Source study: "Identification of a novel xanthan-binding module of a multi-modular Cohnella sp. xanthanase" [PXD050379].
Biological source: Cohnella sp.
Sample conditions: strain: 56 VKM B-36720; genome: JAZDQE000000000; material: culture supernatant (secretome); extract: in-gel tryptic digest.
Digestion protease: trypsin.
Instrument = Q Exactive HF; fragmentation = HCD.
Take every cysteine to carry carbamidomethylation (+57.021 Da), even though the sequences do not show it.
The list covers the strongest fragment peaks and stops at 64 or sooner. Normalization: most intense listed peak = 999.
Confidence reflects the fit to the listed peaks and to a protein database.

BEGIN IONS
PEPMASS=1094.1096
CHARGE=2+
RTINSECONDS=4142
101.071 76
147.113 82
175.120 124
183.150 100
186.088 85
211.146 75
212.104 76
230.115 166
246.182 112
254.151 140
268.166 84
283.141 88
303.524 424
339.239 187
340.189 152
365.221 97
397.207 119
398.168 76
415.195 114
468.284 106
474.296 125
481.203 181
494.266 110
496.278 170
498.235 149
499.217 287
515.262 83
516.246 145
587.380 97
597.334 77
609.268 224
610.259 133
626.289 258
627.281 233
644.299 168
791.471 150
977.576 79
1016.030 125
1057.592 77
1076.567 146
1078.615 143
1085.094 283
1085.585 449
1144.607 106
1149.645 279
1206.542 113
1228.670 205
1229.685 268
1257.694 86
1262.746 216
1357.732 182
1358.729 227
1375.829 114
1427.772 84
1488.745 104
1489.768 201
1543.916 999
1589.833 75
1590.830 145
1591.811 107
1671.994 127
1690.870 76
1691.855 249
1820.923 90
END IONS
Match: QTANTQPALLATSVALLEAFK (99%)
PTMs: none | Chemical formula: C98H163N25O31 | Intensity explained: 48% | Bond coverage: 13 of 20 | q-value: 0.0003 | Source protein: Malonyl CoA-acyl carrier protein transacylase (fabD, A0ABT6THT6)
Fragment annotation: 101.071 a1, 147.113 y1, 186.088 int(AN), 212.104 b2-H2O, 230.115 b2, 283.141 b3-H2O, 365.221 y3, 398.168 b4-NH3, 415.195 b4, 494.266 y4, 498.235 b5-H2O, 499.217 b5-NH3, 516.246 b5, 626.289 b6-H2O, 627.281 b6-NH3, 644.299 b6, 791.471 y7, 977.576 y9, 1078.615 y10, 1085.094 prec-H2O 2+, 1085.585 prec-NH3 2+, 1149.645 y11, 1262.746 y12, 1375.829 y13, 1543.916 y15, 1671.994 y16